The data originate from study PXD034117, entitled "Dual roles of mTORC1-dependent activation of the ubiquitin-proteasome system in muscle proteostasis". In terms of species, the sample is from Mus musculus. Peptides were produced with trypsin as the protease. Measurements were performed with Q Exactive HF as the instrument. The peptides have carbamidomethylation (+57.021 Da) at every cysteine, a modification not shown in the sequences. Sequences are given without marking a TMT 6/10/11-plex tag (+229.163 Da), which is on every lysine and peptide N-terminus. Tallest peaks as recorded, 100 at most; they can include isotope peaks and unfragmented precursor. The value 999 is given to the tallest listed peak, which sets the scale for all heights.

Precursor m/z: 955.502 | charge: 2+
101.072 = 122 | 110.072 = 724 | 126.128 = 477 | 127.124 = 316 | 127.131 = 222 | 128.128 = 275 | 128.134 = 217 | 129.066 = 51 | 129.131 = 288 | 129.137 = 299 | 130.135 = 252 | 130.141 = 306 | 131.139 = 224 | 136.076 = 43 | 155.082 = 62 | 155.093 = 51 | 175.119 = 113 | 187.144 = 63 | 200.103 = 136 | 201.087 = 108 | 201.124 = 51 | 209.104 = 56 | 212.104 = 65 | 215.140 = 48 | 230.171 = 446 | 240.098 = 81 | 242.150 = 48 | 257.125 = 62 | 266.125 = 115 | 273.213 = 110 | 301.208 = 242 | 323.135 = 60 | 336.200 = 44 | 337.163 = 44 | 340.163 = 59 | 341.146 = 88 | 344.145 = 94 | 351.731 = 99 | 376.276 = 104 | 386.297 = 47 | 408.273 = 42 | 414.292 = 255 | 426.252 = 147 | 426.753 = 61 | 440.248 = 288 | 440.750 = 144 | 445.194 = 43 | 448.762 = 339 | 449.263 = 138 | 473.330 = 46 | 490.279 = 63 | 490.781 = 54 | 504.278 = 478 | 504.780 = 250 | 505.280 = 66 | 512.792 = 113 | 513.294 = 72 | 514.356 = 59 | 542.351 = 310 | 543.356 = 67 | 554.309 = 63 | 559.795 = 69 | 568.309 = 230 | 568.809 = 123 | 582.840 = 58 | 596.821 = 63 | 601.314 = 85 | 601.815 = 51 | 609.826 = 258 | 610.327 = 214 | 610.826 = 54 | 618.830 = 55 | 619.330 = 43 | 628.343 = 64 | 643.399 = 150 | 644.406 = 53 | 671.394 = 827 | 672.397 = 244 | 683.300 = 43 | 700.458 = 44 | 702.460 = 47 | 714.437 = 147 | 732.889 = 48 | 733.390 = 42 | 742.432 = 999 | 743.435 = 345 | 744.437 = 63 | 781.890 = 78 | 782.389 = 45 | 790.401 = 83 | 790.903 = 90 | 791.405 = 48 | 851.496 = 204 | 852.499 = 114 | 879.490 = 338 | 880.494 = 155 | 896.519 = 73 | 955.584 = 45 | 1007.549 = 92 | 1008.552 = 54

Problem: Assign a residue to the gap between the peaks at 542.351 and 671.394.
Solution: Delta = 129.043; match: glutamate (E) (residue mass 129.043).

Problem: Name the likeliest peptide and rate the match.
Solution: ALQEAHQQTLDDLQA (confidence 99%)

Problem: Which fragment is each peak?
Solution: 101.072 (immonium Q), 110.072 (immonium H), 126.128 (tag reporter), 127.124 (tag reporter), 127.131 (tag reporter), 128.128 (tag reporter), 128.134 (tag reporter), 129.131 (tag reporter), 129.137 (tag reporter), 130.135 (tag reporter), 130.141 (tag reporter), 131.139 (tag reporter), 187.144 (int. TL-CO), 200.103 (y2-H2O+), 201.087 (y2-NH3+), 209.104 (int. AH), 215.140 (int. TL), 230.171 (cleaved tag), 242.150 (int. LQ), 257.125 (int. QQ), 266.125 (int. HQ), 273.213 (a1+), 301.208 (b1+), 337.163 (int. AHQ), 344.145 (int. LDD), 386.297 (a2+), 414.292 (b2+), 445.194 (int. TLDD), 504.278 (b7++), 504.780 (b7++ M+1), 505.280 (b7++ M+2), 514.356 (a3+), 542.351 (b3+), 543.356 (b3+ M+1), 559.795 (b8-NH3++), 568.309 (b8++), 568.809 (b8++ M+1), 609.826 (b9-H2O++), 610.327 (b9-H2O++ M+1), 610.826 (b9-H2O++ M+2), 618.830 (b9++), 619.330 (b9++ M+1), 643.399 (a4+), 644.406 (a4+ M+1), 671.394 (b4+), 672.397 (b4+ M+1), 714.437 (a5+), 732.889 (b11++), 733.390 (b11++ M+1), 742.432 (b5+), 743.435 (b5+ M+1), 744.437 (b5+ M+2), 781.890 (b12-NH3++), 782.389 (b12-NH3++ M+1), 790.401 (b12++), 790.903 (b12++ M+1), 791.405 (b12++ M+2), 851.496 (a6+), 852.499 (a6+ M+1), 879.490 (b6+), 880.494 (b6+ M+1), 1007.549 (b7+), 1008.552 (b7+ M+1)

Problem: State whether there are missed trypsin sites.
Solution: Zero.